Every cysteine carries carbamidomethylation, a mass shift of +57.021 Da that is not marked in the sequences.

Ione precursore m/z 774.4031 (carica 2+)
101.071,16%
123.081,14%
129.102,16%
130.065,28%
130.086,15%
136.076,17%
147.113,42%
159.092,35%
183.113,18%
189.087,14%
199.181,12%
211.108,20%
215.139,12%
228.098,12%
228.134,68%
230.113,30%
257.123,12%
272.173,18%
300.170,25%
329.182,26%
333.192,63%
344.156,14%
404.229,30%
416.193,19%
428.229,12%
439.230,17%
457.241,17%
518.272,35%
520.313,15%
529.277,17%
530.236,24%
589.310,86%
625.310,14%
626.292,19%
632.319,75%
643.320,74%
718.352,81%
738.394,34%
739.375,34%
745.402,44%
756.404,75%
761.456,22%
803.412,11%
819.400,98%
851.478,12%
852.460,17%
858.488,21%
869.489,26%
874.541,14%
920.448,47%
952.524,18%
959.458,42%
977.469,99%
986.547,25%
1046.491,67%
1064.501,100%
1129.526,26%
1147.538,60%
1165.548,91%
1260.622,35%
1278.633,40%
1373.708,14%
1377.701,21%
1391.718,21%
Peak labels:
632.319: y5
745.402: y6
986.547: y8
1377.701: y11
858.488: y7
101.071: immonium Q
1373.708: b12
803.412: b7
Possible sequences:
  LGPFM[+15.9949]QILPICSR: 90%
Modified residues: oxidation on M5; Monoisotopic mass: 1546.8000 Da; Mass error: -5.4 ppm; Matched intensity: 10%; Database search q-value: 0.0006; Neutral mass: 1546.792 Da; Residues whose order the peaks leave open: L1-G2, P3-M5, P9-S12

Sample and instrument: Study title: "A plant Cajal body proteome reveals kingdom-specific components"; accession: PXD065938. Biological source: Nicotiana benthamiana. Sample details: material: leaf; extract: streptavidin-enriched biotinylated proteins; treatment: biotin labelling; method: Q Exactive HF, top7; pooled peak list. Digestion was done with trypsin. Charge deconvolution was applied to those fragments whose charge was readable.